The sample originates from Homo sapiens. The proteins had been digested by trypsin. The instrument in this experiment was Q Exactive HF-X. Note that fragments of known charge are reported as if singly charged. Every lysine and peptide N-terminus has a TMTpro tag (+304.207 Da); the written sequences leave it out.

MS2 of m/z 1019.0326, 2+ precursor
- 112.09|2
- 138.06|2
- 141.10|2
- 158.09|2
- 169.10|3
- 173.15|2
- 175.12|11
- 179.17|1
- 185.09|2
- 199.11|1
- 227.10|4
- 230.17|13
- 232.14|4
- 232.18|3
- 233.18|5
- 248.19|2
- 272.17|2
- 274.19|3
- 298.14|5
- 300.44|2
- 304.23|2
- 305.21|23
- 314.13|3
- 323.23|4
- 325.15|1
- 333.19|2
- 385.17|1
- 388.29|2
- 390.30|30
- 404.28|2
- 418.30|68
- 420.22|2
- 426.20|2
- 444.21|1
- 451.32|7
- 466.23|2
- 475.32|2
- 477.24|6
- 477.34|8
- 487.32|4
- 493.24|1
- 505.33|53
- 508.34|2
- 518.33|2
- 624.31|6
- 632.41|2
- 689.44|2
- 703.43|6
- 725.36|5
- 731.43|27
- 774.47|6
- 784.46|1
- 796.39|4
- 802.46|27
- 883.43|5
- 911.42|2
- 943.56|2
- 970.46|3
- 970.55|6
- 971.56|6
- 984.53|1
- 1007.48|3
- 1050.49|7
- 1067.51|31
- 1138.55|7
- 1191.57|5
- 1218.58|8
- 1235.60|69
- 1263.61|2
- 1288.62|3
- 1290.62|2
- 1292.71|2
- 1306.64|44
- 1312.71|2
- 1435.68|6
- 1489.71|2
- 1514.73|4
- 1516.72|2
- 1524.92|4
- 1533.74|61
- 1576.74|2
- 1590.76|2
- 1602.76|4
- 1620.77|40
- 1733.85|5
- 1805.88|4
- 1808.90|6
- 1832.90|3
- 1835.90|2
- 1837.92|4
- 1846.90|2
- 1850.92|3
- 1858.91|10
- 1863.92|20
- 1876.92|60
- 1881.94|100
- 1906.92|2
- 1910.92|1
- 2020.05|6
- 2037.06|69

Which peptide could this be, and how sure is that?
LSPEAPAPSSATFGSTGR (0.99)

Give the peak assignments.
imm. R-NH3 112.09
AP-CO internal 141.10
y(1)-NH3 158.09
AP internal 169.10
y(1) 175.12
SP internal 185.09
PE-CO internal 199.11
PE internal 227.10
y(2) 232.14
PEA internal 298.14
cleaved tag 305.21
SPE internal 314.13
y(3) 333.19
SPEA internal 385.17
a(1) 390.30
b(1) 418.30
y(4) 420.22
PSSAT internal 444.21
PEAPA internal 466.23
y(5) 477.24
a(2) 477.34
b(2)-H2O 487.32
b(2) 505.33
y(6) 624.31
a(4) 703.43
y(7) 725.36
b(4) 731.43
a(5) 774.47
b(5)-H2O 784.46
y(8) 796.39
b(5) 802.46
y(9) 883.43
y(10) 970.46
b(7) 970.55
b(7) iso1 971.56
y(11)-NH3 1050.49
y(11) 1067.51
y(12) 1138.55
y(13)-NH3 1218.58
y(13) 1235.60
y(14)-H2O 1288.62
y(14) 1306.64
b(11) 1312.71
y(15) 1435.68
y(16)-H2O 1514.73
precursor 2037.06

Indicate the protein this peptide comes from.
Proline-rich basic protein 1 (PROB1, E7EW31), residues 259 to 276.